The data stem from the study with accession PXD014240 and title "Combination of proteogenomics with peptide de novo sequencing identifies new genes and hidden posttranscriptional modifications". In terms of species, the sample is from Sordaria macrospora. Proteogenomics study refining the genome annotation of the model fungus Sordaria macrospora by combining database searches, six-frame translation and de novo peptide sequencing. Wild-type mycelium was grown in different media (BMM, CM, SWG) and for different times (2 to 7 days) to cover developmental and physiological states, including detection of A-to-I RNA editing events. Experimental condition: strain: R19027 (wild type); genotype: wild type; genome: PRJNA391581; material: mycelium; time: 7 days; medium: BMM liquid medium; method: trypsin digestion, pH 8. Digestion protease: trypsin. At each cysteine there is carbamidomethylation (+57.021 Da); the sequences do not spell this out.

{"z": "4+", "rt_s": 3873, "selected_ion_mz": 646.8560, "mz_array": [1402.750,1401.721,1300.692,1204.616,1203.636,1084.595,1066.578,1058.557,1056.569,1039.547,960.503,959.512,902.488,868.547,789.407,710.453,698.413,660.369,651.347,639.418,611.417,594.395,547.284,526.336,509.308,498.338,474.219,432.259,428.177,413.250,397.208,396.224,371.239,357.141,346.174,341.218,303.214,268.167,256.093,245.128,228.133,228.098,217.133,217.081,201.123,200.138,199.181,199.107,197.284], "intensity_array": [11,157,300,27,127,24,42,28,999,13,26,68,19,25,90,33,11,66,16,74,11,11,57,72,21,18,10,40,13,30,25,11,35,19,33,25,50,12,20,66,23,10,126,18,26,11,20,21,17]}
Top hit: GKNILIATGSEVTPFPGLEIDEKR, 99%
Modified residues: none
Theoretical neutral mass: 2583.3908 Da
Precursor error: +1.6 ppm
Share of listed intensity explained: 90%
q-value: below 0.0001
Protein match: Dihydrolipoyl dehydrogenase (SMACR_08297, A0A8S8ZJB7)
Position in protein: 173-196
Measured neutral mass: 2583.395 Da
Order taken from the database: G1-I4, T8-E11, K23-R24
Assignments: 199.107: int. TP, 200.138: int. NI-CO, 201.123: int. VT, 217.081: int. SE, 217.133: int. PF-CO, 228.133: int. NI, 245.128: int. PF, 268.167: int. PGL, 303.214: y2, 341.218: int. NIL, 346.174: int. TPF, 396.224: b4-NH3, 397.208: int. PGLE, 413.250: b4, 432.259: y3, 498.338: a5, 509.308: b5-NH3, 526.336: b5, 547.284: y4, 639.418: b6, 660.369: y5, 710.453: b7, 789.407: y6, 902.488: y7, 959.512: y8, 1039.547: y9-NH3, 1056.569: y9, 1066.578: b11-H2O, 1084.595: b11, 1203.636: y10, 1300.692: y11, 1401.721: y12